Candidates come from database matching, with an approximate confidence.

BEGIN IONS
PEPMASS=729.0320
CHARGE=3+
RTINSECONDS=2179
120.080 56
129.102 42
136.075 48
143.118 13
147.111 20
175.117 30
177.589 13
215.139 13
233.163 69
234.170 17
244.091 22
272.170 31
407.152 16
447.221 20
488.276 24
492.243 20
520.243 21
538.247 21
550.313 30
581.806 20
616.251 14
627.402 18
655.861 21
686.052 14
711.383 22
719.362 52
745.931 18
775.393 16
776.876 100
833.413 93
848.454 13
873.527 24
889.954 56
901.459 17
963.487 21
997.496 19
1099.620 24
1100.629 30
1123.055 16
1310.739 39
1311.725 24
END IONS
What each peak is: 175.117 -> y(1), 488.276 -> y(8)++, 719.362 -> y(12)++, 776.876 -> y(13)++, 833.413 -> y(14)++, 889.954 -> y(15)++, 244.091 -> b(3), 407.152 -> b(4), 520.243 -> b(5), 492.243 -> a(5), 120.080 -> immonium F, 136.075 -> immonium Y
Proposed sequence: GDAYLIDFEGEPARPLHER (confidence 90%)
Calculated mass: 2184.0600 Da | Precursor mass error: +6.5 ppm | Intensity explained: 45% | Precursor neutral mass: 2184.074 Da

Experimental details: The digest was prepared with trypsin. Tandem mass spectra were obtained on Orbitrap Exploris 480 by means of HCD fragmentation.